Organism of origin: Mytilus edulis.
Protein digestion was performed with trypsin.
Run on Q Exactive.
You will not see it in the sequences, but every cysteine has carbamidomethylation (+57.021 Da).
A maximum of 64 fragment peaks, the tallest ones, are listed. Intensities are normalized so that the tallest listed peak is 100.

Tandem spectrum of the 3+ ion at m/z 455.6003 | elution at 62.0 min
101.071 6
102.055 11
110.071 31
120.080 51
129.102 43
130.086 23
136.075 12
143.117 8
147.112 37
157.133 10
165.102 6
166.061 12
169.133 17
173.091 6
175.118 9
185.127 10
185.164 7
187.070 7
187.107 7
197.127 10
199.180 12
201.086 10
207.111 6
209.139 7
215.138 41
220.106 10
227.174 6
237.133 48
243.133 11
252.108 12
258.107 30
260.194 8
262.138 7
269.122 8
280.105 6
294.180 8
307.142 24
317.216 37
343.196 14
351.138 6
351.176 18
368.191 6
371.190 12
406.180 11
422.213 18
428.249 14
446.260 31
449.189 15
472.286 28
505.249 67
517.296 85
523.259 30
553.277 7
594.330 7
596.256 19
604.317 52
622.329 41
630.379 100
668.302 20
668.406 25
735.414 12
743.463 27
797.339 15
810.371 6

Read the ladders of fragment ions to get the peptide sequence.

For precursor m/z 455.6003 and charge 3+: neutral mass 1363.779 Da.

Take water plus a proton (19.018) as the start and read the y series from the C-terminus:
y1 147.112: +128.094 = K
y2 260.194: +113.082 = L/I
y3 317.216: +57.022 = G
y4 446.260: +129.044 = E
y5 517.296: +71.036 = A
y6 630.379: +113.083 = L/I
y7 743.463: +113.084 = L/I
Spacing between the final y ion and MH+: 621.32 = an open gap

b series, N-terminal residue first, counted from a proton (1.007):
b2 237.133: +236.126 = possibly H + V
b3 351.176: +114.043 = N
b4 422.213: +71.037 = A
b5 523.259: +101.046 = T
b6 622.329: +99.070 = V
b7 735.414: +113.085 = L/I

From these steps alone: <236.126>NATVLLAEGLK. L = Leu or Ile.

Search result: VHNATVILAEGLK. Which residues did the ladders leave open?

236.126: VH, 236.127 by calculation
The peptide's calculated mass is 1363.782 Da.

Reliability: secure, 99%
Explained peaks:
| m/z | ion |
|---|---|
| 630.379 | y6 |
| 517.296 | y5 |
| 505.249 | b5-18 |
| 604.317 | b6-18 |
| 237.133 | b2 |
| 129.102 | y1-18 |
| 622.329 | b6 |
| 147.112 | y1 |
| 317.216 | y3 |
| 110.071 | immonium H |
| 446.260 | y4 |
| 523.259 | b5 |
| 258.107 | int. AEG |
| 743.463 | y7 |
| 130.086 | y1-17 |
| 351.176 | b3 |
| 422.213 | b4 |
| 428.249 | y4-18 |
| 735.414 | b7 |
| 371.190 | int. LAEG |
| 252.108 | int. HN |
| 199.180 | int. IL-28 |
| 102.055 | immonium E |
| 201.086 | int. AE |
| 185.127 | int. LA |
| 157.133 | int. LA-28 |
| 260.194 | y2 |
| 594.330 | a6 |
| 209.139 | a2 |
| 187.070 | int. EG |
| 173.091 | int. AT |
| 227.174 | int. IL |